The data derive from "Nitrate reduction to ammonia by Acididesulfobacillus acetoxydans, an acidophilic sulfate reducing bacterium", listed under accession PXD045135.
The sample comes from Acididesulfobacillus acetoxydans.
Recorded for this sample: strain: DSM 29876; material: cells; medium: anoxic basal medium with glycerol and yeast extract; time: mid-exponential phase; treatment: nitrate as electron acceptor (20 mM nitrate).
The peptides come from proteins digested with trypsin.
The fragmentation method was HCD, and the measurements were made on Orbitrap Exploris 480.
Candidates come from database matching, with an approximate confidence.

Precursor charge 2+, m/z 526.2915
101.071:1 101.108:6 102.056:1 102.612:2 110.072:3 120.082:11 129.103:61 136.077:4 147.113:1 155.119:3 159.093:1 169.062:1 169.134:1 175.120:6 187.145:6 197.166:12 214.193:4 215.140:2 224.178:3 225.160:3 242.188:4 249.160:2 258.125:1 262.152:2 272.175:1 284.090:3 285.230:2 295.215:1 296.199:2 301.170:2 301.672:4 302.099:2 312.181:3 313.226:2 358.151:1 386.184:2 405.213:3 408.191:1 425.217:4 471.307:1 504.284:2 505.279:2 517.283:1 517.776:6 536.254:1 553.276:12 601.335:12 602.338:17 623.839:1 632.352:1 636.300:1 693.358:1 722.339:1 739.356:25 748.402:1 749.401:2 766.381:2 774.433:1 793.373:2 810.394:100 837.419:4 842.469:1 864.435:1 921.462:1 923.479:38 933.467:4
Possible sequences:
- KIAWQYSR - near certain, 99%
Formula: C49H74N14O12; Calculated mass: 1050.5611 Da; Error: +7.0 ppm; Backbone bonds with an ion: 7 of 7; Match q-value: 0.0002; Protein: Uroporphyrinogen decarboxylase (URO-D) (DEACI_2562, A0A8S0X5Z3); Location: 156-163; Taxon: Acididesulfobacillus acetoxydans; Precursor neutral mass: 1050.568 Da
Peak annotations:
175.120 → y1
262.152 → y2
425.217 → y3
553.276 → y4
739.356 → y5
810.394 → y6
923.479 → y7
242.188 → b2
313.226 → b3
408.191 → y3-NH3
536.254 → y4-NH3
793.373 → y6-NH3
224.178 → b2-H2O
225.160 → b2-NH3
295.215 → b3-H2O
296.199 → b3-NH3
101.108 → a1
214.193 → a2
285.230 → a3
517.283 → prec-H2O++
517.776 → prec-NH3++
258.125 → internal-AW
386.184 → internal-AWQ
101.071 → immonium Q
136.077 → immonium Y
159.093 → immonium W
Another precursor seems to contribute: EGDFPVTER (2+, m/z 525.25): b3 302.099, y3 405.213, y4 504.284, y5 601.335, y6 748.402